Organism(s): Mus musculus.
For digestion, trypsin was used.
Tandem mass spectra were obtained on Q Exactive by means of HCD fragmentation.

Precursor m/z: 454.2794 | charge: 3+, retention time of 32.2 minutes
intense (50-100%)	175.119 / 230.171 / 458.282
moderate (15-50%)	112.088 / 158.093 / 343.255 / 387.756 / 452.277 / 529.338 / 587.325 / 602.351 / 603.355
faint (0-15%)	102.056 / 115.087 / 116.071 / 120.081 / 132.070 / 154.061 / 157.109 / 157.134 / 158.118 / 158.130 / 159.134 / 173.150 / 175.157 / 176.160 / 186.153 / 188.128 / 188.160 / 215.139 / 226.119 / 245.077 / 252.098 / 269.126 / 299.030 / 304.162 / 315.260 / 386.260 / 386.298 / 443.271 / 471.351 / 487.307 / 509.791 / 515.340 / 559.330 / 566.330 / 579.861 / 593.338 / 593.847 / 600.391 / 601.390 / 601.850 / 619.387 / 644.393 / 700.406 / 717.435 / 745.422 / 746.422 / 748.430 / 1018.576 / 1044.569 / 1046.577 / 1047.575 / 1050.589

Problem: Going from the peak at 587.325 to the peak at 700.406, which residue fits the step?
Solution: A difference of 113.081 is observed; it matches leucine or isoleucine (L/I), residue mass 113.084.

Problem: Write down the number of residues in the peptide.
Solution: A total of 7 residues.

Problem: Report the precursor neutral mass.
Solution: Evaluating 3 × (m/z − 1.00728) gives 1359.816 Da.

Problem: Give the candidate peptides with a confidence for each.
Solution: [+229.1629]-LDELK[+229.1629]ER 0.99

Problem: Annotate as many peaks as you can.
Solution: 102.056 = E immonium, 112.088 = R-NH3 immonium, 157.109 = y1-H2O, 158.093 = y1-NH3, 175.119 = y1, 230.171 = whole tag, 245.077 = DE internal, 304.162 = y2, 315.260 = a1, 343.255 = b1, 387.756 = y4^2, 443.271 = y5-H2O^2, 452.277 = y5^2, 458.282 = b2, 471.351 = LK[+229.1629] internal, 487.307 = K[+229.1629]E internal, 509.791 = y6^2, 529.338 = b5^2, 559.330 = a3, 587.325 = b3, 600.391 = ELK[+229.1629] internal, 644.393 = y3-NH3, 700.406 = b4, 1018.576 = y6

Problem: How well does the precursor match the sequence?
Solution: theoretical_mz=454.2782; error=+2.6 ppm.